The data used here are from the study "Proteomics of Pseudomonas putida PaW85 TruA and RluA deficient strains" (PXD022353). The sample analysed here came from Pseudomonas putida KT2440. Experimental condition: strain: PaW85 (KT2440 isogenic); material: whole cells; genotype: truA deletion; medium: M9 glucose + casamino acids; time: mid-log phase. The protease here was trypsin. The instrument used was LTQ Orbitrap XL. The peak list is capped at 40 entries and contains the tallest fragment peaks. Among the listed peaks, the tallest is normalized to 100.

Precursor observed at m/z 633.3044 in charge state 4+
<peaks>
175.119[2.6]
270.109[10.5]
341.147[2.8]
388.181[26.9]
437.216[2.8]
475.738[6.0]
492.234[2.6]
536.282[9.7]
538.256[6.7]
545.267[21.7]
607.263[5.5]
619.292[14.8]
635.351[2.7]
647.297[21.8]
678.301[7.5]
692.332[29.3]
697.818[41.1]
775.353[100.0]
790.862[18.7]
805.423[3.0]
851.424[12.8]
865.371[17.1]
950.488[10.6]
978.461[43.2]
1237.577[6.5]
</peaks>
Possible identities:
  DAHLVVTDVWTSMGQEEETARR, probability 0.90
Elemental formula: C106H168N32O38S | Error: -1.3 ppm | Intensity explained: 30% | Backbone bonds with an ion: 9 of 21 | Source protein: Ornithine carbamoyltransferase (argF, Q88NX4) | Species: Pseudomonas putida | Observed mass: 2529.188 Da | Order not shown by the fragments: D1-L4, T7-D8, S12-M13, G14-R21
Peak annotations: 175.119 = y1; 538.256 = y9 2+; 647.297 = y11 2+; 697.818 = y12 2+; 790.862 = y13 2+; 437.216 = b4; 536.282 = b5; 635.351 = b6; 851.424 = b8; 950.488 = b9